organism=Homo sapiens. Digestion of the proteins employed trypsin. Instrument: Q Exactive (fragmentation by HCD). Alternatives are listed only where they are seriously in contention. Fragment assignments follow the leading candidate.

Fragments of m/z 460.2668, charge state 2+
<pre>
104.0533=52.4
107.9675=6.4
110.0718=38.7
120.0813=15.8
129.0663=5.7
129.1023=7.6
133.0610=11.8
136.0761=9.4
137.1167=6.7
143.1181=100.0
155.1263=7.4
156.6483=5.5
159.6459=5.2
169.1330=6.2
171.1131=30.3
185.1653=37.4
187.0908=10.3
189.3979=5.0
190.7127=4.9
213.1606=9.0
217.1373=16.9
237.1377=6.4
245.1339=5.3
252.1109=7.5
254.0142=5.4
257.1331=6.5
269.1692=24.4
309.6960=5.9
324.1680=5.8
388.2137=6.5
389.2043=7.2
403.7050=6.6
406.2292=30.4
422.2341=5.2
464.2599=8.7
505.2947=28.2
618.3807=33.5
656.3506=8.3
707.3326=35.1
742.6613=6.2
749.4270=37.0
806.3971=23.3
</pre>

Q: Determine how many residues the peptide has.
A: It contains 8 residues.

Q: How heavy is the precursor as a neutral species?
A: It comes to 918.519 Da, via (m/z − 1.00728) × 2.

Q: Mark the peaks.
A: y1 +K(+8.01) = 155.1263 | y2 +N = 269.1692 | y3 +H = 406.2292 | y4 +V = 505.2947 | y5 +L = 618.3807 | y5^2 = 309.6960 | y6 +M = 749.4270 | b2 +GL = 171.1131 | y1-H2O = 137.1167 | y3-NH3 = 389.2043 | a2 = 143.1181 | int LV-CO = 185.1653 | int LV = 213.1606 | int LM-CO = 217.1373 | int LM = 245.1339 | int HN = 252.1109 | int LVHN = 464.2599 | Imm-M = 104.0533 | Imm-H = 110.0718

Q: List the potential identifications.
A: GLMLVHNK(+8.01) 99%

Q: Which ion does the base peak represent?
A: m/z 143.1181 is labelled a2, which refers to the first 2 residues (GL), charge 1+, minus CO.

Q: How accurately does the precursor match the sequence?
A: Referenced to the computed m/z of 460.2673, the error is -1.1 ppm.